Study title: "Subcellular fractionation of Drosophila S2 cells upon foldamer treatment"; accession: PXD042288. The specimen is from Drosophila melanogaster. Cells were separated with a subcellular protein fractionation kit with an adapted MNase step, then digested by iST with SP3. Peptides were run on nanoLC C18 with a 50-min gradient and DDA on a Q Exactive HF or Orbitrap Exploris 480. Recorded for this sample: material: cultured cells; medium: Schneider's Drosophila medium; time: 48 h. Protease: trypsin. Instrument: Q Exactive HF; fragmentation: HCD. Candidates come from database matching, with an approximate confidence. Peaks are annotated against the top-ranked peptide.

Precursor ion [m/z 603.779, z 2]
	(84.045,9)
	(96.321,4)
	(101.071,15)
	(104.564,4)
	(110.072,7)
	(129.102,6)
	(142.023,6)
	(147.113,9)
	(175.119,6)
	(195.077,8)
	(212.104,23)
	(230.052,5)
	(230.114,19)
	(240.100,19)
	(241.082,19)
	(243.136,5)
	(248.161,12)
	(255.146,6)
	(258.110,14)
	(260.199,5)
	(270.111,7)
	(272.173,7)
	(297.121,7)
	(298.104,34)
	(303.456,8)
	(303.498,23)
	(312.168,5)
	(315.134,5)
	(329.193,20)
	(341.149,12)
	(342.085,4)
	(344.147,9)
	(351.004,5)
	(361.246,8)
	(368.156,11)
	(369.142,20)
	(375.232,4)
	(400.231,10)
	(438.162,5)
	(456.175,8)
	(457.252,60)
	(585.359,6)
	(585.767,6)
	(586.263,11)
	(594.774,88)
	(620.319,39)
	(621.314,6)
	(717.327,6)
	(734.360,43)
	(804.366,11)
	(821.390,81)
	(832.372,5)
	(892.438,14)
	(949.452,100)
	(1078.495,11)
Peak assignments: y_1 175.119, y_2 272.173, y_3 329.193, y_4 400.231, y_5 457.252, y_6 620.319, y_7 734.360, y_8 821.390, y_9 892.438, y_10 949.452, y_11 1078.495, b_2 258.110, b_3 315.134, y_2-NH3 255.146, y_3-NH3 312.168, y_7-NH3 717.327, y_8-NH3 804.366, b_2-H2O 240.100, b_2-NH3 241.082, b_3-H2O 297.121, b_3-NH3 298.104, b_4-H2O 368.156, b_4-NH3 369.142, b_5-NH3 456.175, a_1 101.071, a_2 230.114, precursor-H2O++ 594.774, Imm-E-H2O 84.045
First choice: QEGASNYGAGPR [99%]
Formula: C49H75N17O19 | Monoisotopic mass: 1205.5425 Da | Explained intensity: 76% | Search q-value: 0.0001 | Measured neutral mass: 1205.543 Da